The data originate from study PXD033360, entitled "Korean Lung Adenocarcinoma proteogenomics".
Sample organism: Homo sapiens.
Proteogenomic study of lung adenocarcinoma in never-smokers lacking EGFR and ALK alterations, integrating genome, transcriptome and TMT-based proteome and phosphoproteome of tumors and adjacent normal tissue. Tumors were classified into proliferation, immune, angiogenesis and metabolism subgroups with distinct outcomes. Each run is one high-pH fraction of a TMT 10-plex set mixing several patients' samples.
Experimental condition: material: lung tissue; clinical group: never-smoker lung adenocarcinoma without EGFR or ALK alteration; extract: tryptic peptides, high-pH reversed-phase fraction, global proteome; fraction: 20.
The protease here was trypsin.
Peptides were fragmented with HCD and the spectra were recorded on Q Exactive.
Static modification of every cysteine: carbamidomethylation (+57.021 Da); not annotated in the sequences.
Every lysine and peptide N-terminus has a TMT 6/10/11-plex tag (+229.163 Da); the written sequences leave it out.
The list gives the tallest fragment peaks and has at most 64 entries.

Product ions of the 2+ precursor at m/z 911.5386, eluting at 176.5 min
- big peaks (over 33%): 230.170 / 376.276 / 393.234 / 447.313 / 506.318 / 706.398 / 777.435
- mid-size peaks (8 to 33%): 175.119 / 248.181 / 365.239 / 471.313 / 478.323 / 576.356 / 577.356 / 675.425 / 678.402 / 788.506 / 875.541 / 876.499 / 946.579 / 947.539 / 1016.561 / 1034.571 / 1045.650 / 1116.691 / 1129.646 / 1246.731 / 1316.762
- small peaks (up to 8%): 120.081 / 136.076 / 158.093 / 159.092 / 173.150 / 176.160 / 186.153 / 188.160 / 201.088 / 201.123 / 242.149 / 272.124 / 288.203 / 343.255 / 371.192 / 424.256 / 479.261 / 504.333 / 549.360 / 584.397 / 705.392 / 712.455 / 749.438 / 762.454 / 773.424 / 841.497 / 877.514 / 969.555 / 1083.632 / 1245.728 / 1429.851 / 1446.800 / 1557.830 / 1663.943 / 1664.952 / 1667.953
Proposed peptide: YIAEAVASIVEAK - 0.99
Molecular formula: C78[13C]8H142N16[15N]2O24
Share of listed intensity explained: 86%
Observed mass: 1821.063 Da
Order taken from the database: none
Assigned peaks: y1 +K (376.276); y2 +A (447.313); y3 +E (576.356); y4 +V (675.425); y5 +I (788.506); y6 +S (875.541); y7 +A (946.579); y8 +V (1045.650); y9 +A (1116.691); y10 +E (1245.728); y11 +A (1316.762); y12 +I (1429.851); b1 +Y (393.234); b2 +I (506.318); b3 +A (577.356); b4 +E (706.398); b5 +A (777.435); b6 +V (876.499); b7 +A (947.539); b8 +S (1034.571); b10 +IV (1246.731); b12 +EA (1446.800); b8-H2O (1016.561); b9-H2O (1129.646); a1 (365.239); a2 (478.323); a3 (549.360); a4 (678.402); a5 (749.438); int. AE (201.088); int. SI (201.123); int. AVA (242.149); int. AEA (272.124); int. AEAV (371.192); immonium Y (136.076); cleaved tag (230.170)